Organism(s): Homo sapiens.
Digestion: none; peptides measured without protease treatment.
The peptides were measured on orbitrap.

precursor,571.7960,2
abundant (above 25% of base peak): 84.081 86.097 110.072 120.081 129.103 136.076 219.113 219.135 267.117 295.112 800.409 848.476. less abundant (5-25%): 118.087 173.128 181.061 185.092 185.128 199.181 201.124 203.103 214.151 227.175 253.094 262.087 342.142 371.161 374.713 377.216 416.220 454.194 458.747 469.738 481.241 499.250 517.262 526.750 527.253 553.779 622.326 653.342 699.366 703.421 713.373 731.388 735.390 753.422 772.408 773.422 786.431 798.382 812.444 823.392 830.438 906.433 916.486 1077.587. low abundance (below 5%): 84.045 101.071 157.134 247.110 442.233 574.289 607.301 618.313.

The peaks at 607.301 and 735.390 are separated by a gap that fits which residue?
The step is 128.089; lysine (K) has residue mass 128.095 and matches it.

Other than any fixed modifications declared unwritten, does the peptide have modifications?
None to report.

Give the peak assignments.
136.076: immonium Y
267.117: a2
86.097: immonium L/I
848.476: y8
219.135: y2
295.112: b2
84.081: immonium K-NH3
118.087: y1
735.390: y7
201.124: y2-H2O
607.301: y6
84.045: immonium E-H2O

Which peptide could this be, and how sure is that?
#1 YMIKEGTTTV | 99%

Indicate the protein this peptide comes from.
Kinesin-like protein KIF14 (KIF14, Q15058), residues 818 to 827.